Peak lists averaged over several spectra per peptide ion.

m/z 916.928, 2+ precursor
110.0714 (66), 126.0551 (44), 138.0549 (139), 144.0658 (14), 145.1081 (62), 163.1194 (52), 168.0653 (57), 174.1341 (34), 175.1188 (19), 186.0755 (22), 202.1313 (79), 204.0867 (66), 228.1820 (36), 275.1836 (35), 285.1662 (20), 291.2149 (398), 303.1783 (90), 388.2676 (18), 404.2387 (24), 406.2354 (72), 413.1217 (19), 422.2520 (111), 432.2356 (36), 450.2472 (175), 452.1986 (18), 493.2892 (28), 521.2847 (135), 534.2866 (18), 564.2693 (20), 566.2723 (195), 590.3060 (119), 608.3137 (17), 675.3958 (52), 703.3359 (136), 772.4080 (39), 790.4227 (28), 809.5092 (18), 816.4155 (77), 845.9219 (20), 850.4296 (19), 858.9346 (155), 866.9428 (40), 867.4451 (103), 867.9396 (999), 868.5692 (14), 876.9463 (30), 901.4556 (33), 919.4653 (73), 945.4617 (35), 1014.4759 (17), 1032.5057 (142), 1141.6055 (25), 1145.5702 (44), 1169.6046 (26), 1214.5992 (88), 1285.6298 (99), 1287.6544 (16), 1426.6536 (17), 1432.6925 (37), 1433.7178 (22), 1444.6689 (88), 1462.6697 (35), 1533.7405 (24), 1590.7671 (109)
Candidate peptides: {"[iTRAQ4plex]-GTFAS[Phospho]LSELHC[Carbamidomethyl]DK[iTRAQ4plex]": "55%", "[iTRAQ4plex]-GTFASLS[Phospho]ELHC[Carbamidomethyl]DK[iTRAQ4plex]": "45%"}
The site of the modification is ambiguous.
Peak labels (first sequence):
- 867.94: p-H3PO4++
- 291.21: y1
- 566.27: y3
- 450.25: b3
- 703.34: y4
- 521.28: b4
- 590.31: b5-H3PO4
- 422.25: a3
- 1285.63: y10-H3PO4
- 303.18: b2
- 1214.60: y9-H3PO4
- 1444.67: b12-H3PO4
- 202.13: b1
- 816.42: y5
- 919.47: b8-H3PO4
- 110.07: Imm-H
- 145.11: tag ion
- 1145.57: y8
- 1432.69: y11-H3PO4
- 432.24: b3-H2O
- 945.46: y6
- 275.18: a2
- 174.13: a1
- 493.29: a4
- 790.42: b7-H3PO4
- 1169.60: b10-H3PO4
- 1533.74: y12-H3PO4
- 1433.72: y11-H3PO4 M+1
- 285.17: b2-H2O
- 413.12: internal HC[Carbamidomethyl]D
- 1014.48: y7-H2O

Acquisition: The sample derives from Mus musculus. Method used for fragmentation: HCD.